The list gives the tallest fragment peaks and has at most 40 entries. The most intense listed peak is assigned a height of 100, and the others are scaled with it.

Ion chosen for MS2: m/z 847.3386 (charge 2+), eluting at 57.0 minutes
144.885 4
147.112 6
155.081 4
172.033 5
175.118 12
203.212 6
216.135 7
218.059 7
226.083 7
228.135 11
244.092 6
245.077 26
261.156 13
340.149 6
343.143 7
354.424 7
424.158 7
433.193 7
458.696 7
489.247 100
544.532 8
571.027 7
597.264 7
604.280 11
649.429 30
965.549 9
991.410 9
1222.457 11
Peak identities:
147.11,y(1)
261.16,y(2)
489.25,y(4)
604.28,y(5)
991.41,y(8)
1222.46,y(10)
245.08,b(2)
340.15,b(3)-H2O
218.06,int NC
228.14,int LN
343.14,int PMN
Call: EDLNCQEEEDPMNK, probability 0.99
Modifications: none
Calculated mass: 1692.6607 Da
Mass error: +1.1 ppm
Share of listed intensity explained: 60%
Bond coverage: 7 of 13
Source protein: Eukaryotic translation initiation factor 3 subunit G (Eif3g, Q5RK09)
Residues: 135-148
Observed mass: 1692.663 Da
Order not shown by the fragments: E1-D2, L3-N4, C5-Q6, P11-M12

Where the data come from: Sample species: Rattus norvegicus. Experimental condition: material: beta cell line (insulinoma cells); extract: anti-FLAG co-immunoprecipitate, on-bead tryptic digest. The protease here was trypsin. Data were collected with HCD fragmentation on Q Exactive.